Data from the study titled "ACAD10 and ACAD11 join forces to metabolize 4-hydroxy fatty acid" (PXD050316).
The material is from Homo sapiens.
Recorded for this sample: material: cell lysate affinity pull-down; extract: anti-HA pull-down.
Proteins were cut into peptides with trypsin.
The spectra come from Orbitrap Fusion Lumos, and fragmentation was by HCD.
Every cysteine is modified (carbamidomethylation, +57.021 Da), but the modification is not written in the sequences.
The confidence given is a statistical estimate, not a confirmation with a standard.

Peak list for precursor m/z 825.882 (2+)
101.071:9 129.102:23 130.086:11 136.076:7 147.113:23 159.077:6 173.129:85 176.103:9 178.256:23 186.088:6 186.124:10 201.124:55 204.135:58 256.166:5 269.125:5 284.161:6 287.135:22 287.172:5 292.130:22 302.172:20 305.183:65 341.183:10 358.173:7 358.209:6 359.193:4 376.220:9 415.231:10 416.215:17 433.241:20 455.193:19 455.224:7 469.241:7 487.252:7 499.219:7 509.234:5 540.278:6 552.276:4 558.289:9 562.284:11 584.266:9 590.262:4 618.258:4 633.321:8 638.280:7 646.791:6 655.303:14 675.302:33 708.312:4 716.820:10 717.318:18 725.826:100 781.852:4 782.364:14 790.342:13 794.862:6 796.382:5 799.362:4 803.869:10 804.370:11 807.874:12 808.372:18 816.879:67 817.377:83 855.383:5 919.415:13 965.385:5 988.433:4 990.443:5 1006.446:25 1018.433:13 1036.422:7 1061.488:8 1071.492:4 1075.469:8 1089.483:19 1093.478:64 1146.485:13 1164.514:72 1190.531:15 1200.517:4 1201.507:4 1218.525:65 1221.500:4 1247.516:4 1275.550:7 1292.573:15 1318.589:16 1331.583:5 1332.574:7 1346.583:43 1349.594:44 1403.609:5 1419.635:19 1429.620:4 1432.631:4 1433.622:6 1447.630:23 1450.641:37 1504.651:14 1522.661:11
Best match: unidentified
Neutral mass: 1649.749 Da